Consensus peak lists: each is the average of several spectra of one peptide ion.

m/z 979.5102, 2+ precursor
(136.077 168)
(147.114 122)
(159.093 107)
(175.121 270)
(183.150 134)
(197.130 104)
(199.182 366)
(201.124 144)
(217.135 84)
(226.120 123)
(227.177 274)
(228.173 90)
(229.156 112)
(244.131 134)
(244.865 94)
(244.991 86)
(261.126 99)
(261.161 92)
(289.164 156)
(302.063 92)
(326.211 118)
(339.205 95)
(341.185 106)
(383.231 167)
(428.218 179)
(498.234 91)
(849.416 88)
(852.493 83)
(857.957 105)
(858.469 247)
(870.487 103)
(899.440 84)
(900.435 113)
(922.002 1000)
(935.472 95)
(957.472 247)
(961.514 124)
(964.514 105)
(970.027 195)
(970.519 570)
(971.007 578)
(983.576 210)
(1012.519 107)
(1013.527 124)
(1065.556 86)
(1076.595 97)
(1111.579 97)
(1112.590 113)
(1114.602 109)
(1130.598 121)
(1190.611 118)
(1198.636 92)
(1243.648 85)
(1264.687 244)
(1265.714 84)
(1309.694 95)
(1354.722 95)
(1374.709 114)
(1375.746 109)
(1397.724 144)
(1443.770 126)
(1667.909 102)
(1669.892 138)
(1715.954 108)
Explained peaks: 175.121 y1; 289.164 y3; 957.472 y9; 1264.687 y12; 857.957 y15++; 922.002 y17++; 1114.602 b10; 1243.648 b11; 1443.770 b13; 1669.892 b15; 498.234 y5-NH3; 970.519 parent-H2O++; 971.007 parent-NH3++
Rank 1: DAGFRFPPLIESIPEGGR - 99%
Mods: none
Elemental formula: C89H136N24O26
Theoretical neutral mass: 1957.0058 Da
Bonds covered: 9 of 17
Residues the ladder does not order: A2-G3, F4-F6, P7-L9, S12-I13, P14-E15

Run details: The sample under study is from Escherichia coli. The fragmentation method was HCD.